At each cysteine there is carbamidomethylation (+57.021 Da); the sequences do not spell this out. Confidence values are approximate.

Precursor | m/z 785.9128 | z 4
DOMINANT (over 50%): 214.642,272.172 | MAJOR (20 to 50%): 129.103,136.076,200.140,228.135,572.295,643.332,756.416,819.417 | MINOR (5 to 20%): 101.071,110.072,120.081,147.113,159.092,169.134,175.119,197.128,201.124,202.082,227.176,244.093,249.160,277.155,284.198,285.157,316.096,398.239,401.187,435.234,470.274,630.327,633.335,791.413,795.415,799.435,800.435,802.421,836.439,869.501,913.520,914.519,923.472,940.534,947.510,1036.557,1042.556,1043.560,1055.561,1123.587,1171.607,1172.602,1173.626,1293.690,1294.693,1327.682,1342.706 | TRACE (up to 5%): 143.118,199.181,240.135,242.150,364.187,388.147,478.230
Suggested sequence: VRDVYWKIYNSIYIGSQDALIAHYPR
Posterior probability: 99%
PTMs: none; Formula: C147H218N38O39; Theoretical neutral mass: 3139.6243 Da; Intensity explained: 54%; Protein's organism: Homo sapiens
Matched peaks: 272.172 [y2]; 643.332 [y5]; 756.416 [y6]; 136.076 [immonium Y]; 572.295 [y4]; 819.417 [b6]; 249.160 [internal IY-CO]; 175.119 [y1]; 435.234 [y3]; 633.335 [b5]; 1327.682 [y12]; 869.501 [y7]; 277.155 [internal IY]; 940.534 [y8]; 802.421 [y14++]; 244.093 [internal QD]; 947.510 [b7]; 1055.561 [y9]; 110.072 [immonium H]; 159.092 [immonium W]; 227.176 [internal LI]; 202.082 [internal NS]; 101.071 [immonium Q]; 470.274 [b4]; 201.124 [internal SI]; 364.187 [internal SIY]; 199.181 [internal LI-CO]; 478.230 [internal IYNS]; 388.147 [internal GSQD]

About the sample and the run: Recorded for this sample: material: SDS-PAGE gel band of immunoprecipitate; treatment: immunoprecipitation with monoclonal antibody; extract: antibody pull-down, in-gel digest. Peptides were generated by digestion with trypsin. Fragmentation type: HCD.